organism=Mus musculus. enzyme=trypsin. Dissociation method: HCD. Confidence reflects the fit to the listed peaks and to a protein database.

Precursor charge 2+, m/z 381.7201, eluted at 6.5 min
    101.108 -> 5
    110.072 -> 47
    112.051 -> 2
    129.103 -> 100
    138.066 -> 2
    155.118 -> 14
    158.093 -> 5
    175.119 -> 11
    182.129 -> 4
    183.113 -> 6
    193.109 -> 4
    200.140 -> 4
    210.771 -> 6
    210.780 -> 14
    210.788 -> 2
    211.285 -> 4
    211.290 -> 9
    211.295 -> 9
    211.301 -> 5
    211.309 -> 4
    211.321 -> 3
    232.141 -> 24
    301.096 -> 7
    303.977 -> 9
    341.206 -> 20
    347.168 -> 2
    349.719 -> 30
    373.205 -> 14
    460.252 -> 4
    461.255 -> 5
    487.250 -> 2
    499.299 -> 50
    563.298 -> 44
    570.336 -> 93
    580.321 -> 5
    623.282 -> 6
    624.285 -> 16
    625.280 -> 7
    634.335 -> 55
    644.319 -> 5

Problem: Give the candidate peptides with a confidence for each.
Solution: KAGALM[Oxidation]R (confidence 95%)

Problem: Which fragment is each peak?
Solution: a1 at 101.11, y1-17 at 158.09, y1 at 175.12, b2-18 at 182.13, b2-17 at 183.11, b2 at 200.14, p-64^2+ at 349.72, p-17^2+ at 373.21, y5-64 at 499.30, y5 at 563.30, y6-64 at 570.34, y6 at 634.34